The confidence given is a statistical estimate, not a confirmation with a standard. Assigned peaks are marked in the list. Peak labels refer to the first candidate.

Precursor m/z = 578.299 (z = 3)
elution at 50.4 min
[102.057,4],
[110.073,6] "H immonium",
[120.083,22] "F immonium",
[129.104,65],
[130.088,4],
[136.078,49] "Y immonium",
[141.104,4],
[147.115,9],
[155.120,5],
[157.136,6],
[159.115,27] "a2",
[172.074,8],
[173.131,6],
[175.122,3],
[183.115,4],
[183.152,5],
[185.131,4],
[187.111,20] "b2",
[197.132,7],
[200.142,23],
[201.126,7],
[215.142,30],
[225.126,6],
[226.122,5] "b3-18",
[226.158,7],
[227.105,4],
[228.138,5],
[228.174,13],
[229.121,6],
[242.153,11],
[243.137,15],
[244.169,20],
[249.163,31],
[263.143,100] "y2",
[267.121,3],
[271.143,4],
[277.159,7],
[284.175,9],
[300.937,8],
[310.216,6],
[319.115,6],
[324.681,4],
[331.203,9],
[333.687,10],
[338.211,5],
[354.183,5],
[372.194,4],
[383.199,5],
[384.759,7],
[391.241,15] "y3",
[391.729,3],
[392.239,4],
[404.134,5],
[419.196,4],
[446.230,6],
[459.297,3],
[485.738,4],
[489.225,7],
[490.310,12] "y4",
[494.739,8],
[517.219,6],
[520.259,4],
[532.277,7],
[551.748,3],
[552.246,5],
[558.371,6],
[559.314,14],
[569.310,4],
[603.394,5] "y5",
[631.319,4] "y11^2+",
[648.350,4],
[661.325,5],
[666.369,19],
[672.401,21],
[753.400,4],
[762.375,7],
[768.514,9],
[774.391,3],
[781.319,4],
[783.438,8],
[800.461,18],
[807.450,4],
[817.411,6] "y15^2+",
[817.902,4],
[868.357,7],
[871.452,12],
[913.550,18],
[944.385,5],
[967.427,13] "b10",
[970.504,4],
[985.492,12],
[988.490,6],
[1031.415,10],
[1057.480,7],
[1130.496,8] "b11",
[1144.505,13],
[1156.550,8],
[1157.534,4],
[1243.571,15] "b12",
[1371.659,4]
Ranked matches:
* VSGLDHGADDYIVKPF - 0.99
Modified residues: none
Chemical formula: C79H117N19O25
Calculated mass: 1731.8468 Da
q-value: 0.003
Peptide ends: one end was not made by the enzyme

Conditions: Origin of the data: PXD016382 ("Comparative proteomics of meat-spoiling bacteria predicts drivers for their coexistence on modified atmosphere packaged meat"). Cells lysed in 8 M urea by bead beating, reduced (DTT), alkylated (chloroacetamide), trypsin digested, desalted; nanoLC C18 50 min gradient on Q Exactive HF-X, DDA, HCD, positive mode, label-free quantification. Sample conditions: material: bacterial cells; medium: meat simulation medium; time: exponential growth phase. The peptides come from proteins digested with trypsin. Note that the data were acquired on Q Exactive HF-X with HCD fragmentation.